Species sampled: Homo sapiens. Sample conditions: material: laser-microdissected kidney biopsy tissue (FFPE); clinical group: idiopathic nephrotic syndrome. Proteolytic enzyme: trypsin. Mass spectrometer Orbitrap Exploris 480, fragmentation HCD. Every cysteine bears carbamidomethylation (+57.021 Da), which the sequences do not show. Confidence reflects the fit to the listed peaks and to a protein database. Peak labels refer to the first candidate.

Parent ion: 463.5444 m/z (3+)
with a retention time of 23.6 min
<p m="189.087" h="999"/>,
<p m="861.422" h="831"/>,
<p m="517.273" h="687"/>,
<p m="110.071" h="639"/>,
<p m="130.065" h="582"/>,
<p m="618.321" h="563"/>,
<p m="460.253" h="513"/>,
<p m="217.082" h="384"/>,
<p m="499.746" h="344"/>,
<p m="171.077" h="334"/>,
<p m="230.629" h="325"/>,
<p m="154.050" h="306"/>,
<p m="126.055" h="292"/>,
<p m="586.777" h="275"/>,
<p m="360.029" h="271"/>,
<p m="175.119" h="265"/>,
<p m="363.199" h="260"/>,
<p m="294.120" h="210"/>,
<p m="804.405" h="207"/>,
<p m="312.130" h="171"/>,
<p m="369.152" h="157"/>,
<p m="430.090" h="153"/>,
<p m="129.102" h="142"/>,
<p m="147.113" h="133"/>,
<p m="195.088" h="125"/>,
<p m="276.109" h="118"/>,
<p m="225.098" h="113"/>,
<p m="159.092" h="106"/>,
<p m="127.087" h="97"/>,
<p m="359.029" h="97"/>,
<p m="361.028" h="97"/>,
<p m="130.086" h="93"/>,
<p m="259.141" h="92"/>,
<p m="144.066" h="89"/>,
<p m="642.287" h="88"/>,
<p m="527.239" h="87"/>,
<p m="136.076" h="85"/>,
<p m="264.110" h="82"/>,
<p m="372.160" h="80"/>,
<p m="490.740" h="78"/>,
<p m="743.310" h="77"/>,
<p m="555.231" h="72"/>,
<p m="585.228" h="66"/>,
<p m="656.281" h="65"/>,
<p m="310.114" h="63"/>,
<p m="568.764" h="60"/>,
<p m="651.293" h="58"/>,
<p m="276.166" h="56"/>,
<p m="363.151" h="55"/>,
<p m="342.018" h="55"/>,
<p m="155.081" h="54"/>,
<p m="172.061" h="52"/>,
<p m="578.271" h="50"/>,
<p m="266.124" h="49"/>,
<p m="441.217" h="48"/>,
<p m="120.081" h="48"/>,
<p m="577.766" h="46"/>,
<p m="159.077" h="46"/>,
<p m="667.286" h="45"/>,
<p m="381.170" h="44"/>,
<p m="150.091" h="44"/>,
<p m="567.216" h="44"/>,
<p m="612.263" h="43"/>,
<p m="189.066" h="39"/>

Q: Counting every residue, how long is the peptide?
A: Length: 13 residues.

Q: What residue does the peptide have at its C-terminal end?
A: Arginine, symbol R.

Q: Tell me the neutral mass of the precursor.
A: The expression (m/z − 1.00728) × 3 evaluates to 1387.611 Da.

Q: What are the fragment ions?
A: 175.119 (y(1) +R); 276.166 (y(2) +T); 363.199 (y(3) +S); 460.253 (y(4) +P); 230.629 (y(4)++); 517.273 (y(5) +G); 259.141 (y(5)++); 618.321 (y(6) +T); 804.405 (y(7) +W); 861.422 (y(8) +G); 499.746 (y(9)++ +H); 586.777 (y(11)++ +SS); 651.293 (y(12)++ +E); 217.082 (b(2) +SE); 585.228 (b(6)); 490.740 (y(9)-H2O++); 577.766 (y(11)-H2O++); 642.287 (y(12)-H2O++); 567.216 (b(6)-H2O); 189.087 (a(2)); 127.087 (GP-CO internal); 155.081 (GP internal); 159.077 (TG internal); 195.088 (HG internal); 225.098 (SH internal); 294.120 (SSH-H2O internal); 312.130 (SSH internal); 369.152 (SSHG internal); 381.170 (HGW internal); 110.071 (Imm-H); 159.092 (Imm-W); 578.271 (y(11)-H2O++ isotope)

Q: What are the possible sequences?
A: {"SESSHGWTGPSTR": "confident"}

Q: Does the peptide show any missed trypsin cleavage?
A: There are none.

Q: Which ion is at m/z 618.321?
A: At m/z 618.321: y(6), corresponding to the last 6 residues (TGPSTR), charge 1+.